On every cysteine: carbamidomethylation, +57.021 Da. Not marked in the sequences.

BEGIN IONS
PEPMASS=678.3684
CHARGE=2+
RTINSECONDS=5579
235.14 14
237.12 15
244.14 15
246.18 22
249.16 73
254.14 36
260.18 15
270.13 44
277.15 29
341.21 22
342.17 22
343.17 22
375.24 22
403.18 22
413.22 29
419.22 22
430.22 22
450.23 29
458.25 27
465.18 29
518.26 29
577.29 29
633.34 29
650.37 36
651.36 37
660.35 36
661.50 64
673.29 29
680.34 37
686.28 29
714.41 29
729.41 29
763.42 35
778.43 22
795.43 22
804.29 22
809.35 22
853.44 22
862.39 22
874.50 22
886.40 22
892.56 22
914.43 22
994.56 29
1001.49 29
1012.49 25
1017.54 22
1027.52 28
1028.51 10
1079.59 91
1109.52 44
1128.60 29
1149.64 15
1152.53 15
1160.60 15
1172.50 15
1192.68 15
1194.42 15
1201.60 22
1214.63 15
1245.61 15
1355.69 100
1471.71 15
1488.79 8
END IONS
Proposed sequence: YLSTQLFQSIR
Conf.: very strong
Other contenders: none
Modifications: none
Chemical formula: C62H98N16O18
Precursor error: -1.7 ppm
Bond coverage: 5 of 10
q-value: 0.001
Source protein: Cysteine synthase, chloroplastic/chromoplastic (OASB, P47999)
Ions assigned: 1079.59 is y9, 249.16 is a2, 650.37 is y5, 277.15 is b2, 633.34 is y5-NH3, 375.24 is y3, 853.44 is b7, 1192.68 is y10

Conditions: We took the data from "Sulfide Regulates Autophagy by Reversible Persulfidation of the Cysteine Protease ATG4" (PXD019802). The sample material stems from Arabidopsis thaliana. Recorded for this sample: genotype: wild type; material: leaf; treatment: abscisic acid; time: 3 h; medium: soil; extract: persulfidated proteins (tag-switch, streptavidin enrichment). The protease here was trypsin. These spectra were measured on TripleTOF 5600.